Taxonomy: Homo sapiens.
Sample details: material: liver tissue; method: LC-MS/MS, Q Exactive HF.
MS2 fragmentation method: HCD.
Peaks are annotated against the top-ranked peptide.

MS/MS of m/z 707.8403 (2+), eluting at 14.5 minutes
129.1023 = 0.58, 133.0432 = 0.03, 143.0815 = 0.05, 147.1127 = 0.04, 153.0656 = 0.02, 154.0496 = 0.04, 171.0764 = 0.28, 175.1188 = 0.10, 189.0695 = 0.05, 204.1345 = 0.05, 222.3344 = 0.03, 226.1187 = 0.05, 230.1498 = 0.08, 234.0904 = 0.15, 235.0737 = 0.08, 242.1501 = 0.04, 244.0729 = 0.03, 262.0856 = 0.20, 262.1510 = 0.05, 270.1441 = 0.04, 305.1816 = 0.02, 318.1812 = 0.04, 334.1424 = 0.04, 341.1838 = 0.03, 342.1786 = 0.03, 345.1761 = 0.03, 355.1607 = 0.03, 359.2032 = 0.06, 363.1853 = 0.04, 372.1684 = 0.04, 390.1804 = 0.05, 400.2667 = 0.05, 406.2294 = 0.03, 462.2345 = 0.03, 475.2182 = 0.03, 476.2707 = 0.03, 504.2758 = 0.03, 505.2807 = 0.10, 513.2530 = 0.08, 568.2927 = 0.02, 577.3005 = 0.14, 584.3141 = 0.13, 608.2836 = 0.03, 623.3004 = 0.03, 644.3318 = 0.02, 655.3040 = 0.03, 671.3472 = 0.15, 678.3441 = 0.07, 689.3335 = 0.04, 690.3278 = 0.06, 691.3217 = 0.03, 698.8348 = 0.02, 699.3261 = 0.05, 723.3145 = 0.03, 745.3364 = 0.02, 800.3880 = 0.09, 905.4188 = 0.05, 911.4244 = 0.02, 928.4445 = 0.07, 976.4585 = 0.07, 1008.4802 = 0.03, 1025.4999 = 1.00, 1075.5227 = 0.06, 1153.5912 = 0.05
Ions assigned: 175.12: y1, 262.15: y2, 359.20: y3, 584.31: y6, 671.35: y7, 800.39: y8, 928.44: y9, 1025.50: y10, 513.25: y10(2+), 1153.59: y11, 577.30: y11(2+), 262.09: b2, 390.18: b3, 342.18: y3-NH3, 911.42: y9-NH3, 1008.48: y10-NH3, 568.29: y11-H2O(2+), 244.07: b2-H2O, 372.17: b3-H2O, 133.04: a1, 234.09: a2, 698.83: precursor-H2O(2+), 699.33: precursor-NH3(2+), 226.12: int(PQ), 230.15: int(TK), 355.16: int(PQE)
Proposed peptide: C[Carbamidomethyl]TKPQESPGAPSR
How sure: high
PTMs: carbamidomethylation on C1
Chemical formula: C57H95N19O21S
Calculated monoisotopic mass: 1413.6671 Da
Share of listed intensity explained: 54%
Source protein: Protein FAM162A (FAM162A, Q96A26)
Measured neutral mass: 1413.666 Da